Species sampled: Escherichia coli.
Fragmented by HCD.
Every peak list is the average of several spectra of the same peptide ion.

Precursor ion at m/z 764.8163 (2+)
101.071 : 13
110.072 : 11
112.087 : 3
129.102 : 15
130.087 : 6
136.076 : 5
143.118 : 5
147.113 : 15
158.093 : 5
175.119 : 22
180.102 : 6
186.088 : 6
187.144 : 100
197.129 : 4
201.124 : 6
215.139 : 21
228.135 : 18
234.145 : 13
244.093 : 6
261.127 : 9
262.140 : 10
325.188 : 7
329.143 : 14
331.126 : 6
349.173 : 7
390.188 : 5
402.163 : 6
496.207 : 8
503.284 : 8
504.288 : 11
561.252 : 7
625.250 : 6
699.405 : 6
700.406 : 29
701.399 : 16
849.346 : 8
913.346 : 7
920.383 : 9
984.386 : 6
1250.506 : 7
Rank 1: TLSDQAC[+57.0215]QEM[+15.9949]DSK (0.99)
Molecular formula: C58H97N17O27S2; Calculated monoisotopic mass: 1527.6181 Da; Share of listed intensity explained: 58%; Cleavages seen: 8 of 12; Order not fixed by the main ion series: T1-L2, S3-Q5, C7-Q8
Ions assigned: 187.144 is a2 | 215.139 is b2 | 129.102 is y1-H2O | 147.113 is y1 | 101.071 is immonium Q | 234.145 is y2 | 920.383 is y8-CH4SO | 496.207 is y4 | 849.346 is y7-CH4SO | 1250.506 is y11-CH4SO | 913.346 is y7 | 561.252 is y5-CH4SO | 349.173 is y3 | 625.250 is y5 | 331.126 is SDQ internal | 130.087 is y1-NH3 | 244.093 is DQ internal | 984.386 is y8 | 201.124 is LS internal | 402.163 is SDQA internal | 197.129 is b2-H2O